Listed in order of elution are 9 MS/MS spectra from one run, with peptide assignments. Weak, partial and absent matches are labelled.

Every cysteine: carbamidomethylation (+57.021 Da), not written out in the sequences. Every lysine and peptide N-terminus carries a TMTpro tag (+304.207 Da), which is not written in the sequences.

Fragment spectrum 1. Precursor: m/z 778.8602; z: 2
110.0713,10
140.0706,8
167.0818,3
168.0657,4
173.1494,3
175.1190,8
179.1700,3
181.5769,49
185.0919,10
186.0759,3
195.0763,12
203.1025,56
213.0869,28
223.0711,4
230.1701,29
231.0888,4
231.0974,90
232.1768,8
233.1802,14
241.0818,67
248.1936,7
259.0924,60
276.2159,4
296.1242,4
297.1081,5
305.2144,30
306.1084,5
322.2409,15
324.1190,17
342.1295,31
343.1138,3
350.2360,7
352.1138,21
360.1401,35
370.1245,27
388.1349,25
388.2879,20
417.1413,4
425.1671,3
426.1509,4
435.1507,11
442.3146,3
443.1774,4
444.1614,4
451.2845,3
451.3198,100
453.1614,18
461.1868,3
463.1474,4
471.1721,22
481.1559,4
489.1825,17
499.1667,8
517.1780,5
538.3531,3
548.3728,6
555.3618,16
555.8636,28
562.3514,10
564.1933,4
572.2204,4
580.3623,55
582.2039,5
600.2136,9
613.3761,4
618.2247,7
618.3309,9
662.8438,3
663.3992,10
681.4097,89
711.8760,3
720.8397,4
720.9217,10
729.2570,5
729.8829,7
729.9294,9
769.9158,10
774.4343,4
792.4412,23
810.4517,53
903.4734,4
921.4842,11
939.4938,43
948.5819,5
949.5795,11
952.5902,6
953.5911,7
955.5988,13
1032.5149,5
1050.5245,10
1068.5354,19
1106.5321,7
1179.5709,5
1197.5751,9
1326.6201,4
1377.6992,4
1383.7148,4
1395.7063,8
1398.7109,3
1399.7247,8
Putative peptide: unassigned
Neutral mass: 1555.706 Da

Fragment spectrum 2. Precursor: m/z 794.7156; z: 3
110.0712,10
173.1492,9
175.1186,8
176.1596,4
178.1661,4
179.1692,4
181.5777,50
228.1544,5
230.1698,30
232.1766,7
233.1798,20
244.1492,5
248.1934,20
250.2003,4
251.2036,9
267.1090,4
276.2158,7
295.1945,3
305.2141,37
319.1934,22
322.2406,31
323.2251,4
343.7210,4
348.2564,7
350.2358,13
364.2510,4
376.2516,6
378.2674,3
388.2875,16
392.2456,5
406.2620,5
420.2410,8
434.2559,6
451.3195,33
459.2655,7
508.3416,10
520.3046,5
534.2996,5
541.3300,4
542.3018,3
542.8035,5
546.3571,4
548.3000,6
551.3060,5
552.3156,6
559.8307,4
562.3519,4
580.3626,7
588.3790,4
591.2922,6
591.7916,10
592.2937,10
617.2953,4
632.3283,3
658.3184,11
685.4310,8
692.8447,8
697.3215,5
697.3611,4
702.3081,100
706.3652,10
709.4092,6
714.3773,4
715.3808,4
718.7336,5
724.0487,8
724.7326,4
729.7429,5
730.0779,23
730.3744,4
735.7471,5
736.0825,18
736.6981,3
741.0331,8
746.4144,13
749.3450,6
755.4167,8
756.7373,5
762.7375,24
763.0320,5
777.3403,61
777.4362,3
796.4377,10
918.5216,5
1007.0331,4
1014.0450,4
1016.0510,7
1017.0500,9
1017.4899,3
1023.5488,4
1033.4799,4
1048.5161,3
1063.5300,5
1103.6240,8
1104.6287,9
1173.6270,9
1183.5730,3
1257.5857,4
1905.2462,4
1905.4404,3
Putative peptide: unidentified
Neutral mass: 2381.125 Da

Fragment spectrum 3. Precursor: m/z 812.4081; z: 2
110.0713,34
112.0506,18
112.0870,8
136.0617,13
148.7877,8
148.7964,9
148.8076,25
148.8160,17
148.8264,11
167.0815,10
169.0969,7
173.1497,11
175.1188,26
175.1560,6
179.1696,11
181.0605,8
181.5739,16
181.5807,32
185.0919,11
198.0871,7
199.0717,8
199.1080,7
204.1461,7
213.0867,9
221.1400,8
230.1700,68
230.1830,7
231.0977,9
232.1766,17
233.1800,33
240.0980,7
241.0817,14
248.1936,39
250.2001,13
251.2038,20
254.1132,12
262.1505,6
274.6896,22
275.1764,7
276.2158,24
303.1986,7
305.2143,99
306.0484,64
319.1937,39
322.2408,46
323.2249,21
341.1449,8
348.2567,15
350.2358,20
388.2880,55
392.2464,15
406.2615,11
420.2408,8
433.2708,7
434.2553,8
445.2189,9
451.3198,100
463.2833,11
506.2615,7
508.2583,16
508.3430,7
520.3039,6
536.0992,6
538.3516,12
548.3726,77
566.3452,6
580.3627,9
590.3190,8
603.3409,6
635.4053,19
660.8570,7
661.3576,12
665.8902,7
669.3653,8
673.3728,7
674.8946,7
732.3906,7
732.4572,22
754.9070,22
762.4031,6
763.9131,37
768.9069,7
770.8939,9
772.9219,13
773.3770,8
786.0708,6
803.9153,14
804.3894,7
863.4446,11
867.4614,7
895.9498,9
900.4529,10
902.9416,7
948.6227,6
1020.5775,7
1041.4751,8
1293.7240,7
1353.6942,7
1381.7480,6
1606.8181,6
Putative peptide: SAGEDVT(ph)EK - 65%
Neutral mass: 1622.802 Da
Identified fragments:
y1 451.3198
y2 580.3627
b1 392.2464
b2 463.2833
b3 520.3039
b6 863.4446
tag ion 305.2143

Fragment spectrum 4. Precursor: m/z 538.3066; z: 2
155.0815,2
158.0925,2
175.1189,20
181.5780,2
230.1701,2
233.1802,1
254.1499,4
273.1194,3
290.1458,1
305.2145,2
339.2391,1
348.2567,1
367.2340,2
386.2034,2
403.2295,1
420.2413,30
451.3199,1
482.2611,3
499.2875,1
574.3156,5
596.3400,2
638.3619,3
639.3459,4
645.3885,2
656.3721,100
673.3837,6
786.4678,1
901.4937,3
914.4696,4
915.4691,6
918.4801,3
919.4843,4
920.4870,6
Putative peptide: DPGVLDR - 95%
Formula: C40[13C]7H79N11[15N]2O15 | Error: -0.7 ppm | Bond coverage: 5 of 6 | Protein match: Protein S100-A11 (S100a11, P50543) | Neutral mass: 1074.599 Da
Identified fragments:
y1 175.1189
y2 290.1458
y3 403.2295
y6 656.3721
b1 420.2413
b3 574.3156
b4 673.3837
b5 786.4678
b6 901.4937
y1-NH3 158.0925
y2-NH3 273.1194
y3-NH3 386.2034
y6-H2O 638.3619
y6-NH3 639.3459
b2-H2O 499.2875
a4 645.3885
int PG 155.0815
int PGV 254.1499
int PGVL 367.2340
int PGVLD 482.2611
tag ion 305.2145

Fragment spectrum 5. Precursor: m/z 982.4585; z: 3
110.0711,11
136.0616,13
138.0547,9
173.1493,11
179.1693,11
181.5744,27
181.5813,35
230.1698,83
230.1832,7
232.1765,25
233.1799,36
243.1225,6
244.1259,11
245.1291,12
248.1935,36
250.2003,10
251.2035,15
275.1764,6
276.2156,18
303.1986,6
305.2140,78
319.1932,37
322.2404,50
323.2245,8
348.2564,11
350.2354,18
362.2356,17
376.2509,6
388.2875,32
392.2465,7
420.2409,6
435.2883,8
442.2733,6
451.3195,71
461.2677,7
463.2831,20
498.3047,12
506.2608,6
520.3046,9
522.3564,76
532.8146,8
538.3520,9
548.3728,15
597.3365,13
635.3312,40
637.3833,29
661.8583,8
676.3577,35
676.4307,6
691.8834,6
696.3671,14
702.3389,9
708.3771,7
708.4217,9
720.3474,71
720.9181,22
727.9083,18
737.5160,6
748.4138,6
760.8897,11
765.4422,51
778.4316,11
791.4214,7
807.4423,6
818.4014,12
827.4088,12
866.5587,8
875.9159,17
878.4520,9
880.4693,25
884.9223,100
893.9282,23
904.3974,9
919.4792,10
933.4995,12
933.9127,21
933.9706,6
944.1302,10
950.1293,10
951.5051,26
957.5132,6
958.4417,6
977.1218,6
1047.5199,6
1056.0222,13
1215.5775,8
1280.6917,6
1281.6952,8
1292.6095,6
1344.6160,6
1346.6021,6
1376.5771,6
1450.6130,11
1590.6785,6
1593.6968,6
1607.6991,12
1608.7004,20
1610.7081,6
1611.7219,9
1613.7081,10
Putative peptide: no reliable match
Neutral mass: 2944.354 Da

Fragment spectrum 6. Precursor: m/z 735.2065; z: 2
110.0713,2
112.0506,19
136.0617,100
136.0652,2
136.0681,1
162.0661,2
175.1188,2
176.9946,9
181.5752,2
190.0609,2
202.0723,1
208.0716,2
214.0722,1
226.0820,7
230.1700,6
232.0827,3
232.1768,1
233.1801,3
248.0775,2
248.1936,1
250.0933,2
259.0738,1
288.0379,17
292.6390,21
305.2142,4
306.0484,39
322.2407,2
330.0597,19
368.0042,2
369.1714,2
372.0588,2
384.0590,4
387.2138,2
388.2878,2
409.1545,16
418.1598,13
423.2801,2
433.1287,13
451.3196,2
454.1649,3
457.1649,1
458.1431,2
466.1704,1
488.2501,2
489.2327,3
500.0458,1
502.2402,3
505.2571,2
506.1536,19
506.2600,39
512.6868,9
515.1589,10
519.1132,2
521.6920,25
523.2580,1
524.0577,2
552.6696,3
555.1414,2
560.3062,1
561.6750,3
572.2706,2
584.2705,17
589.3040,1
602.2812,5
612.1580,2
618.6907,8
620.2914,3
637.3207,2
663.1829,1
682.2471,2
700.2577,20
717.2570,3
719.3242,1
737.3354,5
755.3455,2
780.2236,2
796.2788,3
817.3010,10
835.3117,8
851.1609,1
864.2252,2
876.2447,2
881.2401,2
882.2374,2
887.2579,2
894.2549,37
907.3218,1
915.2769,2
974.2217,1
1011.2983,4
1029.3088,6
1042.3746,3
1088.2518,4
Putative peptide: no reliable match
Neutral mass: 1468.398 Da

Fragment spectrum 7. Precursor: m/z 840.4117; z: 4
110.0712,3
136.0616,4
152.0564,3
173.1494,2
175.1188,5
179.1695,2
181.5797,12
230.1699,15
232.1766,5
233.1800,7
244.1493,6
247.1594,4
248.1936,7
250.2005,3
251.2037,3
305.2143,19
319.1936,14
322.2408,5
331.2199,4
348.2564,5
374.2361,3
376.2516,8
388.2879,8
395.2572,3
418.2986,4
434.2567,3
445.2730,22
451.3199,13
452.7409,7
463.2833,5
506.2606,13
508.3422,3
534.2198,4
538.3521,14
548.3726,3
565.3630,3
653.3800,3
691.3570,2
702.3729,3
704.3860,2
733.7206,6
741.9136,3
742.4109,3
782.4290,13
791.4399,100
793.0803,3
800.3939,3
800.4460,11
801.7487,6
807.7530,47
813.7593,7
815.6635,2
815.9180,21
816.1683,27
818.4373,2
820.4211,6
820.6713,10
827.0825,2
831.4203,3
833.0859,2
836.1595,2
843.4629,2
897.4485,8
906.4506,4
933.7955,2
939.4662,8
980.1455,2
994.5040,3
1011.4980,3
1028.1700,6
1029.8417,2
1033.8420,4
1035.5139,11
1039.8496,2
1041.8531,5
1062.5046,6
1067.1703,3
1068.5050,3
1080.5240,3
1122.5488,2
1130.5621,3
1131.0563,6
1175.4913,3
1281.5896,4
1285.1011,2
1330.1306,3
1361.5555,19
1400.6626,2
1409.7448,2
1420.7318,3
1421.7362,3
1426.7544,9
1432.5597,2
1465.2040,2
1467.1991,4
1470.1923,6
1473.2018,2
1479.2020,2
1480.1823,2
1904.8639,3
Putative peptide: AS(ph)PFEEDQNRDLKQDDEDSK - 99%
Formula: C120[13C]21H224N31[15N]6O54P | Error: -0.2 ppm | Bond coverage: 9 of 19 | Protein match: Pumilio homolog 2 (Pum2, Q80U58) | Neutral mass: 3357.618 Da
Identified fragments:
y1 451.3199
y2 538.3521
y3 653.3800
y4 782.4290
y5 897.4485
y9++ 843.4629
y13+++ 733.7206
y18+++ 939.4662
b1 376.2516
b2-H3PO4 445.2730
b5-H3PO4 818.4373
b7-H3PO4 1062.5046
a1 348.2564
precursor-H3PO4++++ 815.9180
precursor-NH3++++ 836.1595
tag ion 305.2143
precursor-H3PO4++++ 13C 816.1683

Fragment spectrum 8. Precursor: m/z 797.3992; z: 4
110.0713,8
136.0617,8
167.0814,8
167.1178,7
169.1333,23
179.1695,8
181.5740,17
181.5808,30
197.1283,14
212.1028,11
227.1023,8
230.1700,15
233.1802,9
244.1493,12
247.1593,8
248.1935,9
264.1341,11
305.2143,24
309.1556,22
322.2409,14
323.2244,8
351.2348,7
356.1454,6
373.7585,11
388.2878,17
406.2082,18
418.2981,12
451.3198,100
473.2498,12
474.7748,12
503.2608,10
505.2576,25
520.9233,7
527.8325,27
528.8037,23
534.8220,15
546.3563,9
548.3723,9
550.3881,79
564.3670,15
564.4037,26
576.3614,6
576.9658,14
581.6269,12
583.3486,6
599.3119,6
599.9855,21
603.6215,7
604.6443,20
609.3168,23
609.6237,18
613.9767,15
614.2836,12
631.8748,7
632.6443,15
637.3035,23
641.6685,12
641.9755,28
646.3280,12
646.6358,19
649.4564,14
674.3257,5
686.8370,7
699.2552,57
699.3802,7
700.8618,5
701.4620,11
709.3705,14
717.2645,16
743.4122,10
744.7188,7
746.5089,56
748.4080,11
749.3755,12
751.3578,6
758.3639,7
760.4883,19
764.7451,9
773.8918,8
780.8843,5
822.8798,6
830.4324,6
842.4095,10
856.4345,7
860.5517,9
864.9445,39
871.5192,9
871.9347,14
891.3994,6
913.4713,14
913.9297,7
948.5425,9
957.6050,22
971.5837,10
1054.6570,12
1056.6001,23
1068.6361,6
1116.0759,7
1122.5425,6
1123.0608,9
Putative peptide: unidentified
Neutral mass: 3185.568 Da

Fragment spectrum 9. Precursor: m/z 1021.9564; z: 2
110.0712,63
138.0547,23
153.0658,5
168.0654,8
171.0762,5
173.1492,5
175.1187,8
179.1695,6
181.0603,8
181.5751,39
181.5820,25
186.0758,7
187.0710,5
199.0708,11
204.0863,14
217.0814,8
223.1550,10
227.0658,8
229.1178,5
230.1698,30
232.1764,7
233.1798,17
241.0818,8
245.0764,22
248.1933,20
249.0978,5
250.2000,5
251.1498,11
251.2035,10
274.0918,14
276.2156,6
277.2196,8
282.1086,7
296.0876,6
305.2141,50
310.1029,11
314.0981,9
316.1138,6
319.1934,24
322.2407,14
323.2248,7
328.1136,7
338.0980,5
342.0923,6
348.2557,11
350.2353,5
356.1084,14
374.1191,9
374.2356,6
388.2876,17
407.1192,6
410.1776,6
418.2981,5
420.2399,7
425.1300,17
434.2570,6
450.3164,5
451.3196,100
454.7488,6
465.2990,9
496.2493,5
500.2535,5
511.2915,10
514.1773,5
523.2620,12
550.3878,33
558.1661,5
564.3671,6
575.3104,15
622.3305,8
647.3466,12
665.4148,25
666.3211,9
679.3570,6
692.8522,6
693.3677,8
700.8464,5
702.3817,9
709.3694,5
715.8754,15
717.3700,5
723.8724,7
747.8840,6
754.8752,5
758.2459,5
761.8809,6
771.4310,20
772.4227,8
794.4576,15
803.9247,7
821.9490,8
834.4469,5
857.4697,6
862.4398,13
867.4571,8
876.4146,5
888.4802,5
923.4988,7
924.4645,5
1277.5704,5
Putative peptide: no confident match
Neutral mass: 2041.898 Da

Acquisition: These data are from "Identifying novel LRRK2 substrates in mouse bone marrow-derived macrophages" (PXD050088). The sample analysed here came from Mus musculus. Cells lysed in urea buffer, reduced, alkylated, digested with LysC and trypsin, TMTpro 16-plex labelled and pooled. Phosphopeptides enriched by sequential metal oxide affinity chromatography (SMOAC), basic reversed-phase fractionated, analysed on an Orbitrap Eclipse with HCD MS2 or SPS MS3. The sample: material: bone marrow-derived macrophages. Peptides were produced with trypsin as the protease. Instrument: Orbitrap Eclipse, HCD.